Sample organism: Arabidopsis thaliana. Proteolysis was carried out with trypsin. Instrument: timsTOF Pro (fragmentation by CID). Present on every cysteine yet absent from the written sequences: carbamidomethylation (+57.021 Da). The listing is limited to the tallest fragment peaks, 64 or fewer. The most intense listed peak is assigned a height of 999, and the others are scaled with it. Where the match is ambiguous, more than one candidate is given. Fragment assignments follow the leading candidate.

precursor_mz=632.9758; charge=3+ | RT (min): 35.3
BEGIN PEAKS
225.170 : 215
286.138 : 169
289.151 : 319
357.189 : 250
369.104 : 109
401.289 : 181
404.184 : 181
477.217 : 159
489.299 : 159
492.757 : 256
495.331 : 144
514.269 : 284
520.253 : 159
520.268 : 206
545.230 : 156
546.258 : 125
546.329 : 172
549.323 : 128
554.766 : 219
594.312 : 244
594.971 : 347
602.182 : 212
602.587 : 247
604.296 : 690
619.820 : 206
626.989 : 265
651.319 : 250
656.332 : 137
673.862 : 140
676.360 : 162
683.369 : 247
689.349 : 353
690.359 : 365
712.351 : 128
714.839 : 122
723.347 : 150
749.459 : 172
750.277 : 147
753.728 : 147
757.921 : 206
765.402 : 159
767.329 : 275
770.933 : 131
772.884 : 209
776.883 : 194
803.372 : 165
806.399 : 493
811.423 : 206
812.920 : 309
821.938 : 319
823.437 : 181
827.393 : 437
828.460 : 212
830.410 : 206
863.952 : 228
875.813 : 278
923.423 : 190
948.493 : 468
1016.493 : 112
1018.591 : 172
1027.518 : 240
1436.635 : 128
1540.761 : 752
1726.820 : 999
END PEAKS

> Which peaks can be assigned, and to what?
- b3, 286.138
- b5, 520.253
- y9-NH3++, 546.258
- y9++, 554.766
- y10++, 604.296
- parent-H2O+++, 626.989
- y12++, 689.349
- b7, 690.359
- y6, 712.351
- y14++, 806.399
- y7, 811.423
- y8, 948.493
- y13, 1540.761
- y15, 1726.820

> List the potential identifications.
1. GIDAYGIVCHVSNAQHR (prob. 99%)

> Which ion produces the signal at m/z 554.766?
m/z: 554.766 | Ion: y9++ | Description: the last 9 residues (CHVSNAQHR), charge 2+

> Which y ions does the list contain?
y6, y7, y8, y9, y10, y12, y13, y14 and y15.

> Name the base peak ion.
Ion: y15. m/z: 1726.820. Corresponds to the last 15 residues (DAYGIVCHVSNAQHR), charge 1+.

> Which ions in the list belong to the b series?
b3, b5 and b7.